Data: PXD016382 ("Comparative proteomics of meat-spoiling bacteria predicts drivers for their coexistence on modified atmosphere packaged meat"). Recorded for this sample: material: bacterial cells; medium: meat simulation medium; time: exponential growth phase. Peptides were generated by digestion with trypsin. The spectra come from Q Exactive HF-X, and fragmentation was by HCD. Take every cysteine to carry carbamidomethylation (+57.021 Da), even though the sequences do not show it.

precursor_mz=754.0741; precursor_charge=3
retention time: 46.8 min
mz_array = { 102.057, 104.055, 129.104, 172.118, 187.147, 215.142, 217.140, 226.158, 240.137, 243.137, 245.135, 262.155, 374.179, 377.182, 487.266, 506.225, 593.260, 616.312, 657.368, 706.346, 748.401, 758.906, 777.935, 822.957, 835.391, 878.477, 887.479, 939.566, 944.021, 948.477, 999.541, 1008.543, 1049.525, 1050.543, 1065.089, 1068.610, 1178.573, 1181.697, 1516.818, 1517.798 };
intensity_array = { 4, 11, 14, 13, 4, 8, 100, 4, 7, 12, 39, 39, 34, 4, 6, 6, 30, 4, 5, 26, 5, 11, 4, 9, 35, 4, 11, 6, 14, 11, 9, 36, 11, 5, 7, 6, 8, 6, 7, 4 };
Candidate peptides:
* MIEIEKPKIETIEISEDSR (99%)
Monoisotopic mass: 2259.1668 Da; Precursor error: +14.9 ppm; Matched intensity: 89%; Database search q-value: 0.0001; From protein: DNA-directed RNA polymerase subunit alpha (rpoA, A0A1D2KUK9); Order not shown by the fragments: P7-I9, S18-R19
Ion assignments: 102.057: imm(E), 104.055: imm(M), 187.147: TI-CO internal, 215.142: TI internal, 217.140: a2, 226.158: KP internal, 243.137: IE internal, 245.135: b2, 262.155: y2, 374.179: b3, 377.182: y3, 487.266: b4, 506.225: y4, 593.260: y5, 616.312: b5, 706.346: y6, 748.401: parent-NH3+++, 758.906: y13++, 777.935: b13++, 822.957: y14++, 835.391: y7, 878.477: y15-H2O++, 887.479: y15++, 944.021: y16++, 948.477: y8, 999.541: y17-H2O++, 1008.543: y17++, 1049.525: y9, 1065.089: y18++, 1178.573: y10, 1516.818: y13